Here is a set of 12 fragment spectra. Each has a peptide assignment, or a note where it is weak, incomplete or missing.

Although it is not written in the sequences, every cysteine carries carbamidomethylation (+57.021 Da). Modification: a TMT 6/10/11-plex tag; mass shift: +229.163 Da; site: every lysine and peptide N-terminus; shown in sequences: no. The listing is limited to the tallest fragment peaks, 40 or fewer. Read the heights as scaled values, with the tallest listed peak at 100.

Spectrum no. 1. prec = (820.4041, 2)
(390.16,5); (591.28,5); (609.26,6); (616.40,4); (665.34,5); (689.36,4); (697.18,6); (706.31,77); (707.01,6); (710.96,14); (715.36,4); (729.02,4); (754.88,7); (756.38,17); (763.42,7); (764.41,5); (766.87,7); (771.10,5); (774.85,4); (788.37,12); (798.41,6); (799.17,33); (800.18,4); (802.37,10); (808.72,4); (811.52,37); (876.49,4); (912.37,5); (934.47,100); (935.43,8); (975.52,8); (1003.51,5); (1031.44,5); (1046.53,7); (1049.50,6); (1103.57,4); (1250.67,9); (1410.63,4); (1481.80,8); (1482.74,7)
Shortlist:
- CSNN(+0.98)GLVAGFQSR - 99%
Theoretical neutral mass: 1638.7987 Da
Matched peaks:
(390.16,5) "?"; (591.28,5) "b3+"; (609.26,6) "?"; (616.40,4) "?"; (665.34,5) "y6+"; (689.36,4) "b4-NH3+"; (697.18,6) "?"; (706.31,77) "b4+"; (707.01,6) "?"; (710.96,14) "?"; (715.36,4) "?"; (729.02,4) "?"; (754.88,7) "?"; (756.38,17) "?"; (763.42,7) "b5+"; (764.41,5) "?"; (766.87,7) "?"; (771.10,5) "?"; (774.85,4) "?"; (788.37,12) "?"; (798.41,6) "?"; (799.17,33) "?"; (800.18,4) "?"; (802.37,10) "?"; (808.72,4) "?"; (811.52,37) "prec-H2O++"; (876.49,4) "b6+"; (912.37,5) "?"; (934.47,100) "y9+"; (935.43,8) "y9+ isotope"; (975.52,8) "b7+"; (1003.51,5) "?"; (1031.44,5) "y10-H2O+"; (1046.53,7) "b8+"; (1049.50,6) "y10+"; (1103.57,4) "b9+"; (1250.67,9) "y12+ or b10+"; (1410.63,4) "?"; (1481.80,8) "?"; (1482.74,7) "?"

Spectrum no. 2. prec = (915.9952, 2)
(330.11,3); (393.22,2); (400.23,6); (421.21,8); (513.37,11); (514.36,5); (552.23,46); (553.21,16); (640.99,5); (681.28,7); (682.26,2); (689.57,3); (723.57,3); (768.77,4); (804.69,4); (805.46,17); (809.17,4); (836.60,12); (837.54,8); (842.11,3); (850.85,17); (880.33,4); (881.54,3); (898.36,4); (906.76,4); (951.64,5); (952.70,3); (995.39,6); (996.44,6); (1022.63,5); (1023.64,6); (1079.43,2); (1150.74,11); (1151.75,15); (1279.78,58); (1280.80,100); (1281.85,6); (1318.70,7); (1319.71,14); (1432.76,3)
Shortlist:
- AVLPLLDAQEPCYL - 99%
Theoretical neutral mass: 1829.9800 Da
Peptide ends: one end was not made by the enzyme
Matched peaks:
(330.11,3) "?"; (393.22,2) "?"; (400.23,6) "b2+"; (421.21,8) "?"; (513.37,11) "b3+"; (514.36,5) "b3+ isotope"; (552.23,46) "y4+"; (553.21,16) "y4+ isotope"; (640.99,5) "?"; (681.28,7) "y5+"; (682.26,2) "y5+ isotope"; (689.57,3) "?"; (723.57,3) "b5+"; (768.77,4) "?"; (804.69,4) "?"; (805.46,17) "?"; (809.17,4) "?"; (836.60,12) "b6+"; (837.54,8) "b6+ isotope"; (842.11,3) "?"; (850.85,17) "?"; (880.33,4) "y7+"; (881.54,3) "?"; (898.36,4) "?"; (906.76,4) "?"; (951.64,5) "b7+"; (952.70,3) "b7+ isotope"; (995.39,6) "y8+"; (996.44,6) "?"; (1022.63,5) "b8+"; (1023.64,6) "?"; (1079.43,2) "?"; (1150.74,11) "b9+"; (1151.75,15) "?"; (1279.78,58) "b10+"; (1280.80,100) "?"; (1281.85,6) "?"; (1318.70,7) "y11+"; (1319.71,14) "?"; (1432.76,3) "?"

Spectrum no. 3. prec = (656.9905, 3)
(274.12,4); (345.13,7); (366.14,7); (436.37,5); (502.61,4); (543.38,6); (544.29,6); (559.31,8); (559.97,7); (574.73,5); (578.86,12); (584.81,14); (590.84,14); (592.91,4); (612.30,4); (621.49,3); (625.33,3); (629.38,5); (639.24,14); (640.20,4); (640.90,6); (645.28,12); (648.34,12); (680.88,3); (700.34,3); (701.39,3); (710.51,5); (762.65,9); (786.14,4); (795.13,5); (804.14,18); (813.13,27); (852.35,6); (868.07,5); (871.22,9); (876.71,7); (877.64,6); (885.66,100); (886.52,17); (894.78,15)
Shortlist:
- IVTSASTDLQDYTYY - 90%
Theoretical neutral mass: 1967.9567 Da
Peptide ends: one end was not made by the enzyme
Matched peaks:
(274.12,4) "?"; (345.13,7) "y2+"; (366.14,7) "?"; (436.37,5) "?"; (502.61,4) "?"; (543.38,6) "b3+"; (544.29,6) "?"; (559.31,8) "b9++"; (559.97,7) "?"; (574.73,5) "?"; (578.86,12) "?"; (584.81,14) "?"; (590.84,14) "?"; (592.91,4) "?"; (612.30,4) "b4-H2O+"; (621.49,3) "?"; (625.33,3) "?"; (629.38,5) "?"; (639.24,14) "?"; (640.20,4) "?"; (640.90,6) "?"; (645.28,12) "?"; (648.34,12) "?"; (680.88,3) "b11++"; (700.34,3) "?"; (701.39,3) "?"; (710.51,5) "?"; (762.65,9) "b12++"; (786.14,4) "?"; (795.13,5) "?"; (804.14,18) "b13-H2O++"; (813.13,27) "b13++"; (852.35,6) "y6+"; (868.07,5) "?"; (871.22,9) "?"; (876.71,7) "?"; (877.64,6) "?"; (885.66,100) "b14-H2O++"; (886.52,17) "?"; (894.78,15) "b14++"

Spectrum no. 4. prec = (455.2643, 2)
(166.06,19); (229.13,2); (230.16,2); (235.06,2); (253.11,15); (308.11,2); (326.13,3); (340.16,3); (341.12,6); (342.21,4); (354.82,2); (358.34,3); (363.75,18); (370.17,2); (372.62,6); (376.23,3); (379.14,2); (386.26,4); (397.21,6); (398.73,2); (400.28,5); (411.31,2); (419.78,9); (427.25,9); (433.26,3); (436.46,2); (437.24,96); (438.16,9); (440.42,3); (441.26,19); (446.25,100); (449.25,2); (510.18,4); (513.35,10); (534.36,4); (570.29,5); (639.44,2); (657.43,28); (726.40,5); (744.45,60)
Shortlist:
- GLLGSSF - 99%
Theoretical neutral mass: 908.5170 Da
Peptide ends: one end was not made by the enzyme
Matched peaks:
(166.06,19) "y1+"; (229.13,2) "?"; (230.16,2) "?"; (235.06,2) "y2-H2O+"; (253.11,15) "y2+"; (308.11,2) "?"; (326.13,3) "?"; (340.16,3) "y3+"; (341.12,6) "?"; (342.21,4) "?"; (354.82,2) "?"; (358.34,3) "?"; (363.75,18) "?"; (370.17,2) "?"; (372.62,6) "?"; (376.23,3) "?"; (379.14,2) "y4-H2O+"; (386.26,4) "?"; (397.21,6) "y4+"; (398.73,2) "?"; (400.28,5) "b2+"; (411.31,2) "?"; (419.78,9) "?"; (427.25,9) "?"; (433.26,3) "?"; (436.46,2) "?"; (437.24,96) "?"; (438.16,9) "?"; (440.42,3) "?"; (441.26,19) "?"; (446.25,100) "prec-H2O++"; (449.25,2) "?"; (510.18,4) "y5+"; (513.35,10) "b3+"; (534.36,4) "?"; (570.29,5) "b4+"; (639.44,2) "b5-H2O+"; (657.43,28) "b5+"; (726.40,5) "b6-H2O+"; (744.45,60) "b6+"

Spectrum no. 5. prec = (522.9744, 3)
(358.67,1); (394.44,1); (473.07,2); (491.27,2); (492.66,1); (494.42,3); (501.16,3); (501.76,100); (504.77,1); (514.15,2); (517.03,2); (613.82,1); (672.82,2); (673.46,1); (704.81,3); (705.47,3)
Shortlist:
- KEAAEM(+15.99)GK - 40%
Matched peaks:
(358.67,1) "?"; (394.44,1) "?"; (473.07,2) "?"; (491.27,2) "?"; (492.66,1) "?"; (494.42,3) "b5++"; (501.16,3) "?"; (501.76,100) "?"; (504.77,1) "?"; (514.15,2) "?"; (517.03,2) "prec-H2O+++"; (613.82,1) "?"; (672.82,2) "?"; (673.46,1) "?"; (704.81,3) "?"; (705.47,3) "?"

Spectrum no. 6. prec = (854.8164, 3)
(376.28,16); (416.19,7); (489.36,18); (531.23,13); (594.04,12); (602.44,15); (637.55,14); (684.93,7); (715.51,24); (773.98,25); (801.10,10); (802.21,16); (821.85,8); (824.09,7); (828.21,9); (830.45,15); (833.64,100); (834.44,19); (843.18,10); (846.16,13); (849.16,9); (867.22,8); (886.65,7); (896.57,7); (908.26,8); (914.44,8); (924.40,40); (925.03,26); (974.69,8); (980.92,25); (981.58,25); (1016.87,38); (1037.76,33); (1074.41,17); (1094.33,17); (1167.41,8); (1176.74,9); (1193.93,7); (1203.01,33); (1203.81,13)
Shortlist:
- ADDKVAQSLCGEDLIIK - 99%
Theoretical neutral mass: 2561.4343 Da
Peptide ends: one end was not made by the enzyme
Matched peaks:
(376.28,16) "y1+"; (416.19,7) "b2+"; (489.36,18) "y2+"; (531.23,13) "b3+"; (594.04,12) "b7++"; (602.44,15) "y3+"; (637.55,14) "b8++"; (684.93,7) "b9-H2O++"; (715.51,24) "y4+"; (773.98,25) "b10++"; (801.10,10) "?"; (802.21,16) "?"; (821.85,8) "?"; (824.09,7) "?"; (828.21,9) "?"; (830.45,15) "y5+"; (833.64,100) "?"; (834.44,19) "?"; (843.18,10) "?"; (846.16,13) "?"; (849.16,9) "prec-H2O+++"; (867.22,8) "b12++"; (886.65,7) "?"; (896.57,7) "?"; (908.26,8) "?"; (914.44,8) "?"; (924.40,40) "b13++"; (925.03,26) "?"; (974.69,8) "?"; (980.92,25) "b14++"; (981.58,25) "?"; (1016.87,38) "y14++"; (1037.76,33) "b15++"; (1074.41,17) "y15++"; (1094.33,17) "b16++"; (1167.41,8) "?"; (1176.74,9) "y8+"; (1193.93,7) "?"; (1203.01,33) "?"; (1203.81,13) "?"

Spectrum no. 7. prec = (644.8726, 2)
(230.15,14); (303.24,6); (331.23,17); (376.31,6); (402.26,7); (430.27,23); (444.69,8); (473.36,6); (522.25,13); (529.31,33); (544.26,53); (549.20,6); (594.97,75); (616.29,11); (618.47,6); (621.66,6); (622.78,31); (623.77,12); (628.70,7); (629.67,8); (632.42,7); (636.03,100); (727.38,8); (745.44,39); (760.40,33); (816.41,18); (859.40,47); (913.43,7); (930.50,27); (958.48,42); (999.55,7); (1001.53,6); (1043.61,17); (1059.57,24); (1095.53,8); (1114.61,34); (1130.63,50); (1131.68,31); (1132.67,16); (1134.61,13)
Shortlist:
- TVVSEANLAR - 99%
Theoretical neutral mass: 1287.7350 Da
Peptide ends: one end was not made by the enzyme
Matched peaks:
(230.15,14) "?"; (303.24,6) "a1+"; (331.23,17) "b1+"; (376.31,6) "?"; (402.26,7) "a2+"; (430.27,23) "b2+"; (444.69,8) "?"; (473.36,6) "y4+"; (522.25,13) "?"; (529.31,33) "b3+"; (544.26,53) "y5+"; (549.20,6) "?"; (594.97,75) "?"; (616.29,11) "b4+"; (618.47,6) "?"; (621.66,6) "?"; (622.78,31) "?"; (623.77,12) "?"; (628.70,7) "?"; (629.67,8) "?"; (632.42,7) "?"; (636.03,100) "prec-H2O++"; (727.38,8) "b5-H2O+"; (745.44,39) "b5+"; (760.40,33) "y7+"; (816.41,18) "b6+"; (859.40,47) "y8+"; (913.43,7) "b7-NH3+"; (930.50,27) "b7+"; (958.48,42) "y9+"; (999.55,7) "?"; (1001.53,6) "?"; (1043.61,17) "b8+"; (1059.57,24) "?"; (1095.53,8) "?"; (1114.61,34) "b9+"; (1130.63,50) "?"; (1131.68,31) "?"; (1132.67,16) "?"; (1134.61,13) "?"

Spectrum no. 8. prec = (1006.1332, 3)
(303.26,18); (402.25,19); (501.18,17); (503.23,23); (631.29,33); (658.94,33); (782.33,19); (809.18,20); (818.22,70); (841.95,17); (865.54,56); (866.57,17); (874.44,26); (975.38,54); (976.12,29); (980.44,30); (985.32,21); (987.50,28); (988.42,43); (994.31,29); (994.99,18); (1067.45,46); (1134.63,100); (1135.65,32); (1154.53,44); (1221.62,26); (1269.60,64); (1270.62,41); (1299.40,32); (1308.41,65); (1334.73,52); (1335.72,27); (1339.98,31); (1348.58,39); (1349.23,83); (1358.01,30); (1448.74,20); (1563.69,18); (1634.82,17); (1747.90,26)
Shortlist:
- LLEDGDDFSLNDALDSSN(+0.98)SM(+15.99)QTVQR - 90%
Theoretical neutral mass: 3015.3818 Da
Matched peaks:
(303.26,18) "y2+"; (402.25,19) "y3+"; (501.18,17) "?"; (503.23,23) "y4+"; (631.29,33) "y5+"; (658.94,33) "?"; (782.33,19) "b12++"; (809.18,20) "b13-H2O++"; (818.22,70) "b13++"; (841.95,17) "y15++"; (865.54,56) "y7+"; (866.57,17) "y7+ isotope"; (874.44,26) "b14++"; (975.38,54) "b16++"; (976.12,29) "?"; (980.44,30) "y8+"; (985.32,21) "?"; (987.50,28) "b7+"; (988.42,43) "?"; (994.31,29) "?"; (994.99,18) "?"; (1067.45,46) "y9+"; (1134.63,100) "b8+"; (1135.65,32) "b8+ isotope"; (1154.53,44) "y10+"; (1221.62,26) "b9+"; (1269.60,64) "y11+"; (1270.62,41) "y11+ isotope"; (1299.40,32) "b22-H2O++"; (1308.41,65) "b22++"; (1334.73,52) "b10+"; (1335.72,27) "b10+ isotope"; (1339.98,31) "?"; (1348.58,39) "b23-H2O++"; (1349.23,83) "?"; (1358.01,30) "b23++"; (1448.74,20) "b11+"; (1563.69,18) "b12+"; (1634.82,17) "b13+"; (1747.90,26) "b14+"

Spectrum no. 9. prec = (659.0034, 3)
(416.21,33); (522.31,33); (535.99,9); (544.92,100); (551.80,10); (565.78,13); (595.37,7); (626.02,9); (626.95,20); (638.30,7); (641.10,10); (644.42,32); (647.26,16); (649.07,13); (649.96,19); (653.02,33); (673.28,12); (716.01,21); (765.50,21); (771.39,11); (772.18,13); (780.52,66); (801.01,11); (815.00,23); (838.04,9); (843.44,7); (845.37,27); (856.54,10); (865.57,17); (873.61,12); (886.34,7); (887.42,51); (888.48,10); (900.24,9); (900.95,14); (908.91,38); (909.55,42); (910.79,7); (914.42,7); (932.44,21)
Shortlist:
- ADEQVDRSPTGSGVTAR - 99%
Theoretical neutral mass: 1973.9969 Da
Peptide ends: one end was not made by the enzyme
Matched peaks:
(416.21,33) "b2+"; (522.31,33) "b7++"; (535.99,9) "?"; (544.92,100) "y11++"; (551.80,10) "?"; (565.78,13) "b8++"; (595.37,7) "?"; (626.02,9) "?"; (626.95,20) "?"; (638.30,7) "?"; (641.10,10) "?"; (644.42,32) "?"; (647.26,16) "y7+"; (649.07,13) "?"; (649.96,19) "?"; (653.02,33) "prec-H2O+++"; (673.28,12) "b4+"; (716.01,21) "y14++"; (765.50,21) "b13++"; (771.39,11) "?"; (772.18,13) "?"; (780.52,66) "y15++"; (801.01,11) "?"; (815.00,23) "b14++"; (838.04,9) "y16++"; (843.44,7) "?"; (845.37,27) "y9+"; (856.54,10) "b15-H2O++"; (865.57,17) "b15++"; (873.61,12) "?"; (886.34,7) "?"; (887.42,51) "b6+"; (888.48,10) "b6+ isotope"; (900.24,9) "?"; (900.95,14) "b16++"; (908.91,38) "?"; (909.55,42) "?"; (910.79,7) "?"; (914.42,7) "y10-H2O+"; (932.44,21) "y10+"

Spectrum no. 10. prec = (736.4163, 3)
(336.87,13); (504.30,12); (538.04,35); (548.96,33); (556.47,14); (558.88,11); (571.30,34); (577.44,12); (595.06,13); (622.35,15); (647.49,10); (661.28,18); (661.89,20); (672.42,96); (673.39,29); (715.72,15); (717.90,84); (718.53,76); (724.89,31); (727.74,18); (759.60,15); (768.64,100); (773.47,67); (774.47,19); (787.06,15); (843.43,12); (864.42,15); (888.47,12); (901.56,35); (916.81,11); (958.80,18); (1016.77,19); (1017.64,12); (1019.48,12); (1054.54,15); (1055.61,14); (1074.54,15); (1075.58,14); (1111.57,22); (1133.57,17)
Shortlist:
- AGDQPGADLGPLITPQAK - 60%
Matched peaks:
(336.87,13) "y4++"; (504.30,12) "?"; (538.04,35) "?"; (548.96,33) "y8++"; (556.47,14) "b10++"; (558.88,11) "?"; (571.30,34) "?"; (577.44,12) "y9++"; (595.06,13) "?"; (622.35,15) "?"; (647.49,10) "?"; (661.28,18) "b12++"; (661.89,20) "?"; (672.42,96) "y4+"; (673.39,29) "y4+ isotope"; (715.72,15) "?"; (717.90,84) "b13++"; (718.53,76) "?"; (724.89,31) "?"; (727.74,18) "?"; (759.60,15) "b14-H2O++"; (768.64,100) "b14++"; (773.47,67) "y5+"; (774.47,19) "y5+ isotope"; (787.06,15) "?"; (843.43,12) "?"; (864.42,15) "?"; (888.47,12) "?"; (901.56,35) "?"; (916.81,11) "b17++ or y16-H2O++"; (958.80,18) "?"; (1016.77,19) "?"; (1017.64,12) "?"; (1019.48,12) "?"; (1054.54,15) "b9+"; (1055.61,14) "?"; (1074.54,15) "?"; (1075.58,14) "?"; (1111.57,22) "b10+"; (1133.57,17) "?"

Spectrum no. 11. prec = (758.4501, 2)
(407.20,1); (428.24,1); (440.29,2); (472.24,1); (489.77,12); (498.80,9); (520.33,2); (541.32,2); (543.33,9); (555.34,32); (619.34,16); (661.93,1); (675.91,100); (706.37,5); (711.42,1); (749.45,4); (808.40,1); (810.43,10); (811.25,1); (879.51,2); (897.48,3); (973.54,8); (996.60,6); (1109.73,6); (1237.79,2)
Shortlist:
- ELAPAVSVLQLF - 99%
Theoretical neutral mass: 1514.8911 Da
Peptide ends: one end was not made by the enzyme
Matched peaks:
(407.20,1) "y3+"; (428.24,1) "?"; (440.29,2) "?"; (472.24,1) "b2+"; (489.77,12) "?"; (498.80,9) "?"; (520.33,2) "y4+"; (541.32,2) "?"; (543.33,9) "b3+"; (555.34,32) "?"; (619.34,16) "y5+"; (661.93,1) "?"; (675.91,100) "?"; (706.37,5) "y6+"; (711.42,1) "b5+"; (749.45,4) "prec-H2O++"; (808.40,1) "?"; (810.43,10) "b6+"; (811.25,1) "b6+ isotope"; (879.51,2) "b7-H2O+"; (897.48,3) "b7+"; (973.54,8) "y9+"; (996.60,6) "b8+"; (1109.73,6) "b9+"; (1237.79,2) "b10+"

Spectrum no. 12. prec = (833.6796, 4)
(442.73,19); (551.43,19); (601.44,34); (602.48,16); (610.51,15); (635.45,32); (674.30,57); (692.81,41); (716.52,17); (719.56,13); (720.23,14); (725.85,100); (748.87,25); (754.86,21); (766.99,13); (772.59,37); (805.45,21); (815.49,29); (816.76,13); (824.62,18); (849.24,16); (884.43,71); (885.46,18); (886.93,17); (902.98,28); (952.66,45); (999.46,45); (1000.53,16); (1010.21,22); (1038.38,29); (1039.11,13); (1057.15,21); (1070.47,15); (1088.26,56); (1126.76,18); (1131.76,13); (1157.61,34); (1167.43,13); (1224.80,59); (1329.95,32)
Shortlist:
- TSNTN(+0.98)GVDTVLDKVDGVSADPIPESWR - 75%
- TSN(+0.98)TNGVDTVLDKVDGVSADPIPESWR - 10%
The doubt is over which residue is modified.
Matched peaks, assuming the first:
(442.73,19) "y7++"; (551.43,19) "?"; (601.44,34) "?"; (602.48,16) "?"; (610.51,15) "b10++"; (635.45,32) "?"; (674.30,57) "y5+"; (692.81,41) "?"; (716.52,17) "?"; (719.56,13) "?"; (720.23,14) "?"; (725.85,100) "?"; (748.87,25) "?"; (754.86,21) "?"; (766.99,13) "?"; (772.59,37) "?"; (805.45,21) "b6+"; (815.49,29) "?"; (816.76,13) "?"; (824.62,18) "?"; (849.24,16) "?"; (884.43,71) "y7+"; (885.46,18) "y7+ isotope"; (886.93,17) "?"; (902.98,28) "b13++"; (952.66,45) "b14++"; (999.46,45) "y8+"; (1000.53,16) "?"; (1010.21,22) "b15++"; (1038.38,29) "b16++"; (1039.11,13) "?"; (1057.15,21) "y17++"; (1070.47,15) "y9+"; (1088.26,56) "b17++"; (1126.76,18) "?"; (1131.76,13) "b18++"; (1157.61,34) "y10+"; (1167.43,13) "b19++"; (1224.80,59) "b20++"; (1329.95,32) "b22++"

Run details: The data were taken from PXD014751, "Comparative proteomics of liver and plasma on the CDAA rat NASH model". Species sampled: Rattus norvegicus. Conditions of this sample: strain: Han Wistar (RjHan:WI); time: 12 weeks on diet; diet: CDAA and CSAA animals mixed in one TMT plex. The proteins underwent trypsin digestion. Fragmentation was carried out by CID, with Orbitrap Fusion Lumos as the instrument. MS2 resolution: low (0.5 m/z tolerance).